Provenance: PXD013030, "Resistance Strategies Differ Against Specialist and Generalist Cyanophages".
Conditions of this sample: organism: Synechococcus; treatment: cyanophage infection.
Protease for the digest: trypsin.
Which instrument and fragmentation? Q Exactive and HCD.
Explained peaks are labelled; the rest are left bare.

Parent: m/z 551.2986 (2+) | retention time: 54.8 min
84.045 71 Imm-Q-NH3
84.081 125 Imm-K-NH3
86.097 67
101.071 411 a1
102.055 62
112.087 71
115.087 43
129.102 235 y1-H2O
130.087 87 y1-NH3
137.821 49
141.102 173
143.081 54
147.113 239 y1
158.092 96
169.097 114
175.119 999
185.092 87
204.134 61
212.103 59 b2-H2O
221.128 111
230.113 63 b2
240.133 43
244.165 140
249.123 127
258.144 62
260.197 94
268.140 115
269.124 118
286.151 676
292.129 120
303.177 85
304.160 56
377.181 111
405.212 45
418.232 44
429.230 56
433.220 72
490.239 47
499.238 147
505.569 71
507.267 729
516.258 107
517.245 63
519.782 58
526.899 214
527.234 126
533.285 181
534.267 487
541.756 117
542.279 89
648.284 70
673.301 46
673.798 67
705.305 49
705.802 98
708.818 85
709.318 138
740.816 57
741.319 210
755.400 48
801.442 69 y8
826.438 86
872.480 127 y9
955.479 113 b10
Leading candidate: (cam)-ATASQVSGPVK, probability 35%; or something else, probability 65%